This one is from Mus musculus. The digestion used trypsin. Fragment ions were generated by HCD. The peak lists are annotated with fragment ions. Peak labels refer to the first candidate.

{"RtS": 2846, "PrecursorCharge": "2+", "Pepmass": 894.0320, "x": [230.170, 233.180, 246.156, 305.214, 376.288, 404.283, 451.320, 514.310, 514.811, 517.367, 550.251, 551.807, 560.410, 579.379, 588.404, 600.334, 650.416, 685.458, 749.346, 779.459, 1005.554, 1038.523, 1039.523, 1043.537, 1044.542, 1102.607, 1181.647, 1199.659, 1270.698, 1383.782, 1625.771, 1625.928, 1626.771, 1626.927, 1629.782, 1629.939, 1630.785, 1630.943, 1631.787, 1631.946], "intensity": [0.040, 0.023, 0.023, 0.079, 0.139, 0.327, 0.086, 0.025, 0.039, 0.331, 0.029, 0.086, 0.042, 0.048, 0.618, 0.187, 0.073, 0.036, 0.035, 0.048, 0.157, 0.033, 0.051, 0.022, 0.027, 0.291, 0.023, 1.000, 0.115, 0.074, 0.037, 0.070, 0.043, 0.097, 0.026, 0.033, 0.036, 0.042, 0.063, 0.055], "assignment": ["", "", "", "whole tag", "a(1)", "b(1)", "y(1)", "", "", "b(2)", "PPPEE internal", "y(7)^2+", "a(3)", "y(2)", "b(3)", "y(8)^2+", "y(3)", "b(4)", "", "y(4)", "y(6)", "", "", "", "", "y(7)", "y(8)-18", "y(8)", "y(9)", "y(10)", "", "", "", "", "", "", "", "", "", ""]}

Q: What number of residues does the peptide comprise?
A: Number of residues: 11.

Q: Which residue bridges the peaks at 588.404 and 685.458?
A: The spacing of 97.054 matches proline (P), whose residue mass is 97.053.

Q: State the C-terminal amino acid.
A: Lysine, symbol K.

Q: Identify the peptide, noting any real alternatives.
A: [+304.2071]-VLAPPPEEAQK[+304.2071]
Confidence: confident, 99%